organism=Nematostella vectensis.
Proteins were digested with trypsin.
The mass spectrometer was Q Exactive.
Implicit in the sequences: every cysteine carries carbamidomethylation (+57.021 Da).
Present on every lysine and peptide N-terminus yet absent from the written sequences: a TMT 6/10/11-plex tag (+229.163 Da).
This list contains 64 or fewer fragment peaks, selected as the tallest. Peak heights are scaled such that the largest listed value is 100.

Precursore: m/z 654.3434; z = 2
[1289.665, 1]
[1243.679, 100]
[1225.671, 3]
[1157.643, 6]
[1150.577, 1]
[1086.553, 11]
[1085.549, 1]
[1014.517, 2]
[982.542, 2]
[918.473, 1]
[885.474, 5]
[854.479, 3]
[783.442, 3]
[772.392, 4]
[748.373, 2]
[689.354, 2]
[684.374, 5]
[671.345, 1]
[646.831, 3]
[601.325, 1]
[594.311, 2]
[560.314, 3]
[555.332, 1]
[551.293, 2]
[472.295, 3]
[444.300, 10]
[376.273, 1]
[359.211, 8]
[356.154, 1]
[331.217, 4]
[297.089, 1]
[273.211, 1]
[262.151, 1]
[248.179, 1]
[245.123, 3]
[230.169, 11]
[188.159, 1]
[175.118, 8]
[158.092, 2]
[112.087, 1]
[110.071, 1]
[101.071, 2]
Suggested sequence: EIM(ox)EVAQSR, probability 99%
Modifications: oxidation on M3
Monoisotopic mass: 1306.6754 Da
Backbone bonds with an ion: 7 of 8
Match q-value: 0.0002
Taxon: Nematostella vectensis
Precursor neutral mass: 1306.672 Da
Peak assignments: y1 +R = 175.118 | y2 +S = 262.151 | y5 +VAQ = 560.314 | y6 +E = 689.354 | b1 +E = 359.211 | b2 +I = 472.295 | b4 +M(ox)E = 748.373 | b6 +VA = 918.473 | y1-NH3 = 158.092 | y2-NH3 = 245.123 | y6-H2O = 671.345 | y7-CH4SO = 772.392 | y8-CH4SO = 885.474 | b3-CH4SO = 555.332 | b3-H2O = 601.325 | b4-CH4SO = 684.374 | b5-CH4SO = 783.442 | b6-CH4SO = 854.479 | b7-CH4SO = 982.542 | a1 = 331.217 | a2 = 444.300 | Imm-Q = 101.071 | Imm-R-NH3 = 112.087 | cleaved tag = 230.169